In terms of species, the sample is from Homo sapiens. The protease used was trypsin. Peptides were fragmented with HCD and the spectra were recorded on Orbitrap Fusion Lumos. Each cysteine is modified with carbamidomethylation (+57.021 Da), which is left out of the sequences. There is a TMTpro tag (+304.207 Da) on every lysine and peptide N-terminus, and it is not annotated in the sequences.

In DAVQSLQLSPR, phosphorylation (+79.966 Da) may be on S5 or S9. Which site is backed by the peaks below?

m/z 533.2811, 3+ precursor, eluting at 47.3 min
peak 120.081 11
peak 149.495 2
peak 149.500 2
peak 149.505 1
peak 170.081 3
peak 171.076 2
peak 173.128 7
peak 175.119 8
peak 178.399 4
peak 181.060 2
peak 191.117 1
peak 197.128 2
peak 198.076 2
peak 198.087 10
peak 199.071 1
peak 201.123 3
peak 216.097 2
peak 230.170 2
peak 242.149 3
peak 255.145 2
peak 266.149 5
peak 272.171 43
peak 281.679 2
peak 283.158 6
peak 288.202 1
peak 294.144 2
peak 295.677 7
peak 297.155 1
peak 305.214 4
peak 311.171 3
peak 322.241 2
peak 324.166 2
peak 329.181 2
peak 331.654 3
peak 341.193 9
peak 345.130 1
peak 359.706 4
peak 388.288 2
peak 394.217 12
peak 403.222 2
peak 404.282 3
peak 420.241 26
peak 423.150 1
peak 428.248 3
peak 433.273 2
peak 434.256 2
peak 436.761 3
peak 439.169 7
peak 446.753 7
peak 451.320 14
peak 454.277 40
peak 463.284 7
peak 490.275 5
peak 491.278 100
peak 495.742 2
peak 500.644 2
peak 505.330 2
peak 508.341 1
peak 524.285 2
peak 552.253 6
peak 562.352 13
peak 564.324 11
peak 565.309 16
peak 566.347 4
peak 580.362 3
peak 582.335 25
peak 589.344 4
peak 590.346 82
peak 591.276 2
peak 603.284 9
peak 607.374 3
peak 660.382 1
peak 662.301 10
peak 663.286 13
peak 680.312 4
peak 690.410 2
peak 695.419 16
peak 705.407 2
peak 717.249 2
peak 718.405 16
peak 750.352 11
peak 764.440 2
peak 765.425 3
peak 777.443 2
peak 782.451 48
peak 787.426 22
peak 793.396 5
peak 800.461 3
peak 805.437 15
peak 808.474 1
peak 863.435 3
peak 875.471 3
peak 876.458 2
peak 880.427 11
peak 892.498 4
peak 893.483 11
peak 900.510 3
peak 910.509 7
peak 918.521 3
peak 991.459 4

Answer: S9 (DAVQSLQLS(ph)PR). S9, not S5, is consistent with y3+ at 439.169, y4+ at 552.253 and b5+ at 805.437.

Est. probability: 99%
Fragment ions:
  173.128 internal-SL-CO
  175.119 y1+
  198.087 internal-QS-H2O
  201.123 internal-SL
  216.097 internal-QS
  242.149 internal-LQ
  255.145 y2-NH3+
  272.171 y2+
  305.214 tag ion
  311.171 internal-QSL-H2O
  329.181 internal-QSL
  331.654 y5-H2O++
  341.193 y3-H3PO4+
  420.241 b1+
  428.248 internal-VQSL
  439.169 y3+
  454.277 y4-H3PO4+
  463.284 a2+
  491.278 b2+
  495.742 y8-H2O++
  552.253 y4+
  562.352 a3+
  582.335 y5-H3PO4+
  590.346 b3+
  662.301 y5-H2O+
  663.286 y5-NH3+
  680.312 y5+
  690.410 a4+
  695.419 y6-H3PO4+
  718.405 b4+
  777.443 a5+
  782.451 y7-H3PO4+
  787.426 b5-H2O+
  793.396 y6+
  805.437 b5+
  880.427 y7+
  900.510 b6-H2O+
  910.509 y8-H3PO4+
  918.521 b6+
  991.459 y8-NH3+